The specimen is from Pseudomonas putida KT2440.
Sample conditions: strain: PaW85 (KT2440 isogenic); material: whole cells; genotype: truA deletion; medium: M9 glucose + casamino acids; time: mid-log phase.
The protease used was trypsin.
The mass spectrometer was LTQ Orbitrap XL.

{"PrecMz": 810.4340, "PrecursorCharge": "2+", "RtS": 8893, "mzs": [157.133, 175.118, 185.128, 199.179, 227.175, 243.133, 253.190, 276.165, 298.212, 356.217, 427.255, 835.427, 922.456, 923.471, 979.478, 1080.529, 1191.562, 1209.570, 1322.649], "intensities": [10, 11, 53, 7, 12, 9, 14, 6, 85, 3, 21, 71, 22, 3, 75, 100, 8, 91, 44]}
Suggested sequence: LAILETGSPEYAVTR
Est. probability: 99%
Mods: none; Molecular formula: C72H118N18O24; Calculated monoisotopic mass: 1618.8566 Da; Matched intensity: 97%; Bond coverage: 9 of 14; From protein: Lon protease (lon-I, Q88MX5); Position in protein: 313-327; Measured neutral mass: 1618.853 Da; Residues whose order the peaks leave open: L1-A2, P9-V13
Explained peaks:
- 157.133: a2
- 175.118: y1
- 185.128: b2
- 199.179: internal IL-CO
- 227.175: internal IL
- 243.133: internal LE
- 276.165: y2
- 298.212: b3
- 356.217: internal ILE
- 427.255: internal AILE
- 835.427: y7
- 922.456: y8
- 979.478: y9
- 1080.529: y10
- 1191.562: y11-H2O
- 1209.570: y11
- 1322.649: y12